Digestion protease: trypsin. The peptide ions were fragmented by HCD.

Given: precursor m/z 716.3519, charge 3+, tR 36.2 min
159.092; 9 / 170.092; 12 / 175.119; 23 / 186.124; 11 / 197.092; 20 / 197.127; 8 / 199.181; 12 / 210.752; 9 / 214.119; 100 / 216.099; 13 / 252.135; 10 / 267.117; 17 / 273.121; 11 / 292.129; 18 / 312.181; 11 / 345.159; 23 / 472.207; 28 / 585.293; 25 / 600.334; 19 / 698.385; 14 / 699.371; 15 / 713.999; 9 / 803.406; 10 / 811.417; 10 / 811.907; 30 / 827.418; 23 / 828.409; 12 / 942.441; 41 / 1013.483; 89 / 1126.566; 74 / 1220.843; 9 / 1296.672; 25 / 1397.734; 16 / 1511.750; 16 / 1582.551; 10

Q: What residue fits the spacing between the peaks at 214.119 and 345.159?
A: The match is methionine (M): gap 131.040, residue mass 131.040.

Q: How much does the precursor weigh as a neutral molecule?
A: Result 2146.034 Da; calc: (m/z − 1.00728) × 3.

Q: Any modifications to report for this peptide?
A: Reportable modification: yes; carbamidomethylation on C16.

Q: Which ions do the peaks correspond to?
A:
* 214.119 = b2
* 1013.483 = y8
* 1126.566 = y9
* 942.441 = y7
* 811.907 = y14-NH3^2+
* 472.207 = y3
* 585.293 = y4
* 1296.672 = y11
* 827.418 = y6
* 345.159 = b3
* 175.119 = y1
* 197.092 = b2-NH3
* 292.129 = int(YQ)
* 1397.734 = y12
* 1511.750 = y13
* 699.371 = y12^2+
* 698.385 = y5
* 216.099 = int(NT)
* 273.121 = int(NTG)
* 312.181 = y2
* 186.124 = a2
* 811.417 = y14-H2O^2+

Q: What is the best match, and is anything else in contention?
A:
#1 VNMYQNTGIIADEILC[Carbamidomethyl]HR, 99%

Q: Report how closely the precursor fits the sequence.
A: Calculated m/z 716.3506 implies an error of +1.8 ppm.